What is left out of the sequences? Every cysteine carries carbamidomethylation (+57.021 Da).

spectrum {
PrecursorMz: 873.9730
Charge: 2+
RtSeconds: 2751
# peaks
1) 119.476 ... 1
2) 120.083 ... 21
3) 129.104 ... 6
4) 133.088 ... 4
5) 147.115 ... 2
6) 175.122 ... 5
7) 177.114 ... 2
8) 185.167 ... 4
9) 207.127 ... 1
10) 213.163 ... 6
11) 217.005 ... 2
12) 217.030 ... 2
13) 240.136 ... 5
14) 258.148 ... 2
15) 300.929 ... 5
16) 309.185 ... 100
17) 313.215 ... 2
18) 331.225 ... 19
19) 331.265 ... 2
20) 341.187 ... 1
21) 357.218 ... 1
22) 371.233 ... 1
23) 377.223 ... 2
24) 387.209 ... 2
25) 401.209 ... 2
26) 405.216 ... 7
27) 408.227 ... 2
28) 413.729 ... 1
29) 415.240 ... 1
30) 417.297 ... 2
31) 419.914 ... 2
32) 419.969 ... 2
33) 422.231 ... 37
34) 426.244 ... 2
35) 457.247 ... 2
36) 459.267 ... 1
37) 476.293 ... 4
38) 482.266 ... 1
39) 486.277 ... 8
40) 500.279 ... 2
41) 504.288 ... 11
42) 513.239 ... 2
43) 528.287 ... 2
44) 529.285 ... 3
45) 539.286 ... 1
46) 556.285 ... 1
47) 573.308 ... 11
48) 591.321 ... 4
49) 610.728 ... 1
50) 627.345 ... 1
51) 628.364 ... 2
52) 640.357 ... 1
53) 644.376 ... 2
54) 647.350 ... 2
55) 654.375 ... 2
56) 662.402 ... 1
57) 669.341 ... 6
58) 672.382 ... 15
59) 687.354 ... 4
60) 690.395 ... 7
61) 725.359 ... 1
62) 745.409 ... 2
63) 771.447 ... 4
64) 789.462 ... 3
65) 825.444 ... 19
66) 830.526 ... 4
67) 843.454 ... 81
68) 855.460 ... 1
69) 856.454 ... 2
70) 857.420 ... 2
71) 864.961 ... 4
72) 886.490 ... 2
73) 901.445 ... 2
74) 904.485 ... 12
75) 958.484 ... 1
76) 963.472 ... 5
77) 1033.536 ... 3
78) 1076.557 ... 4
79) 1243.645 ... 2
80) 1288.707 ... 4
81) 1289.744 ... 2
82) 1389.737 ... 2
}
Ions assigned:
ion	m/z
y1 +R	175.122
y2 +R	331.225
y8	843.454
y8^2+	422.231
y9 +D	958.484
y10^2+ +V	529.285
y12 +SV	1243.645
y14^2+ +FV	745.409
b3 +GTV	258.148
b4 +F	405.216
b5 +V	504.288
b6 +S	591.321
b7 +V	690.395
b8 +V	789.462
b9 +D	904.485
y2-H2O	313.215
y8-H2O	825.444
b3-H2O	240.136
b4-H2O	387.209
b5-H2O	486.277
b6-H2O	573.308
b7-H2O	672.382
b8-H2O	771.447
a4	377.223
a5	476.293
precursor-H2O^2+	864.961
internal-SVVD	401.209
internal-PGVGSD	513.239
imm F	120.083
Plausible peptides:
* GTVFVSVVDPGVGSDRR	0.99
Modified residues: none; Molecular formula: C75H123N23O25; Intensity explained: 57%; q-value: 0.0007; Observed mass: 1745.931 Da

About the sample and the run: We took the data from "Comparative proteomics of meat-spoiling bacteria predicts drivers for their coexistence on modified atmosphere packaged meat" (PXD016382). Sample conditions: material: bacterial cells; medium: meat simulation medium; time: exponential growth phase. The protein sample was treated with trypsin for digestion. Note that the data were acquired on Q Exactive HF-X with HCD fragmentation.